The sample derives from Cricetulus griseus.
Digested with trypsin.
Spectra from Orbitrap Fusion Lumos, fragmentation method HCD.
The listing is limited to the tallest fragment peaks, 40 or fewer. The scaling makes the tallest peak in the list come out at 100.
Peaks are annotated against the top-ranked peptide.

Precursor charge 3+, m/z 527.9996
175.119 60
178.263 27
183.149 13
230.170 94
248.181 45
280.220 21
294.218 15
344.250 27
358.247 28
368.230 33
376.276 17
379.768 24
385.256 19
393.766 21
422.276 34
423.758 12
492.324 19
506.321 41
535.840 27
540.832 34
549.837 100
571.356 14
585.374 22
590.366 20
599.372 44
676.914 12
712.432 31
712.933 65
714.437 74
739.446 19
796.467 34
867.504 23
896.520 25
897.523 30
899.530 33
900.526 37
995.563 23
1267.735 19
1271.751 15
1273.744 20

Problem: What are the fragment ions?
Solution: 175.12 y1, 385.26 y3, 571.36 y5, 739.45 y7, 796.47 y8, 867.50 y9, 995.56 y10, 294.22 b1++, 358.25 b2++, 393.77 b3++, 422.28 b4++, 506.32 b6++, 549.84 b7++, 599.37 b8++, 368.23 y3-NH3, 540.83 b7-H2O++, 590.37 b8-H2O++, 230.17 whole tag

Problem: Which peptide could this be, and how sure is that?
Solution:
* (+229.16)-K(+229.16)QAGPASVPLR - 0.99

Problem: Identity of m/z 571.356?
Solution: It is y5 at m/z 571.356: the last 5 residues (SVPLR), charge 1+.

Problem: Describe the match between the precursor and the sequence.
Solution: That is an error of +0.1 ppm, since the calculated m/z is 527.9995.

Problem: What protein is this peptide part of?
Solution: Protein disulfide-isomerase (A0A8C2LPG3), residues 130 to 140; it is shared, with other genes numbering 1.